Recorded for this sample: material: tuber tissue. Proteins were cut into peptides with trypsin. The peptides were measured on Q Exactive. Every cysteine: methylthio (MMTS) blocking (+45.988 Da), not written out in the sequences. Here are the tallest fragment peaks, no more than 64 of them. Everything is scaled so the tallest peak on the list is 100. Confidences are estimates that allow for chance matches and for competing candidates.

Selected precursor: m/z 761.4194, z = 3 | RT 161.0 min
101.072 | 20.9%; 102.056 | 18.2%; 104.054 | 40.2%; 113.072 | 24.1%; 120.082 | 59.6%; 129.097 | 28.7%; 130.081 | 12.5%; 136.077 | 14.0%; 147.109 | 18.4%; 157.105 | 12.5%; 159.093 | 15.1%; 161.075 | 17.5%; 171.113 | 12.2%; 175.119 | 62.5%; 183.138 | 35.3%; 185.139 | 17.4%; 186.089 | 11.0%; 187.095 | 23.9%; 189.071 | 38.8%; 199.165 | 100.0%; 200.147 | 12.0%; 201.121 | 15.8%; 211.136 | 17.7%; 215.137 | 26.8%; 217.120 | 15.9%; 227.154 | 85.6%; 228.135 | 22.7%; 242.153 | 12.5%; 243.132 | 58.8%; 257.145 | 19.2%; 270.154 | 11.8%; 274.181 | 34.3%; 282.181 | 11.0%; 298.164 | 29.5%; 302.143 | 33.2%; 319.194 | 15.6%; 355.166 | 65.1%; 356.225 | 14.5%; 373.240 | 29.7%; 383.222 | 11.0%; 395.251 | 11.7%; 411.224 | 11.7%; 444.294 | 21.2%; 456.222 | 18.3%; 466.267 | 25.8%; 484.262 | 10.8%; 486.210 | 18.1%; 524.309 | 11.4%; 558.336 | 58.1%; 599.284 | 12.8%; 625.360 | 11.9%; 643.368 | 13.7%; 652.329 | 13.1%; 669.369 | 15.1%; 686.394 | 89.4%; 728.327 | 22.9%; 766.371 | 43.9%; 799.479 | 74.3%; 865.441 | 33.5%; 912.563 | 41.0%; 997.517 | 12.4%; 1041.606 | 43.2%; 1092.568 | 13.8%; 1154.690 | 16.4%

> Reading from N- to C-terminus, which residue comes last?
R = arginine.

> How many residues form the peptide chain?
Residues: 20.

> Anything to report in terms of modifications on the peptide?
None.

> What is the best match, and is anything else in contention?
{"ILESVTPEQMLEILQNAVVR": "almost certain, 98%"}

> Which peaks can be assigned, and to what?
175.119 (y1 +R); 444.294 (y4 +AVV); 558.336 (y5 +N); 686.394 (y6 +Q); 799.479 (y7 +L); 912.563 (y8 +I); 1041.606 (y9 +E); 1154.690 (y10 +L); 643.368 (b6); 997.517 (b9 +PEQ); 356.225 (y3-NH3); 669.369 (y6-NH3); 524.309 (b5-H2O); 625.360 (b6-H2O); 599.284 (internal PEQML); 728.327 (internal PEQMLE); 101.072 (Imm-Q); 102.056 (Imm-E); 104.054 (Imm-M)

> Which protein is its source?
Heterogeneous nuclear ribonucleoprotein A2/B1 (LOC102604895, M1B8T4), residues 32 to 51.

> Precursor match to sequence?
Using the theoretical m/z of 761.4190, one obtains an error of +0.5 ppm.

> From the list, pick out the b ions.
b6 and b9.

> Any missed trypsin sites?
It has none.